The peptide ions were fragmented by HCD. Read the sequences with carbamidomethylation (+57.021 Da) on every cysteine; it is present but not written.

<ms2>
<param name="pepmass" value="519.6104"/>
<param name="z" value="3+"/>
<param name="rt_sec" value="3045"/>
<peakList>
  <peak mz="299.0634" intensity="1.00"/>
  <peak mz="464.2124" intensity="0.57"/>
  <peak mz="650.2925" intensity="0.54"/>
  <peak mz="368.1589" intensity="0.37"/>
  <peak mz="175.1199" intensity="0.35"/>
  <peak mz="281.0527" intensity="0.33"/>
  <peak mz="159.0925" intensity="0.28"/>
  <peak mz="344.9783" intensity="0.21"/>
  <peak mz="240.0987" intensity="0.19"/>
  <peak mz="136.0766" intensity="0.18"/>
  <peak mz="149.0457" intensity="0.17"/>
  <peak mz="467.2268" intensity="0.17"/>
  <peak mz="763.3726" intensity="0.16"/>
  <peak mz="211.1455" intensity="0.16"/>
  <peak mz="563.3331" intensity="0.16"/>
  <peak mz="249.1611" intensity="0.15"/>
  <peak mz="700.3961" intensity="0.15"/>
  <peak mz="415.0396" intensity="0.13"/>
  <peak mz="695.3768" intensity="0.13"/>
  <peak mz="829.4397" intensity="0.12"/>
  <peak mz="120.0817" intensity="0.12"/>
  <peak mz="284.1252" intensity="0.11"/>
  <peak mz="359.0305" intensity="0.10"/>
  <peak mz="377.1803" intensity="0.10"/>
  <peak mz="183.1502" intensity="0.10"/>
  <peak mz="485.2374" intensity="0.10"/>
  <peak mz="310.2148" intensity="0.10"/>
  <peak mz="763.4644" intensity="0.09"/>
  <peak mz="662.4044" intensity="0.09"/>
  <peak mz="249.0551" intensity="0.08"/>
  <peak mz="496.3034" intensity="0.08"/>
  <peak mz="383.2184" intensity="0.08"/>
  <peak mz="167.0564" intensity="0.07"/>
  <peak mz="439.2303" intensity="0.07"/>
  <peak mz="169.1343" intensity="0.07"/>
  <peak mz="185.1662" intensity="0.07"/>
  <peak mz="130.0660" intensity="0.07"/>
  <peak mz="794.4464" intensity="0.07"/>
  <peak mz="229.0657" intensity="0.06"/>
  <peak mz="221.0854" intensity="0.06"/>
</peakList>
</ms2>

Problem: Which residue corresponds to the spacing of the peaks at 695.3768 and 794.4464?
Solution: The spacing of 99.0696 matches valine (V), whose residue mass is 99.0684.

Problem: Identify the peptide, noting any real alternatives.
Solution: EQQVPLVLWSSDR - very strong, 99%

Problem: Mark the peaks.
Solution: 464.21: y4 | 650.29: y5 | 368.16: b3-18 | 175.12: y1 | 159.09: Imm-W | 240.10: b2-18 | 467.23: b4-18 | 763.37: y6 | 211.15: PL internal | 695.38: b6 | 377.18: y3 | 183.15: PL-28 internal | 485.24: b4 | 310.21: VPL internal | 794.45: b7

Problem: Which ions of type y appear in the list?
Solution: y1, y3, y4, y5 and y6.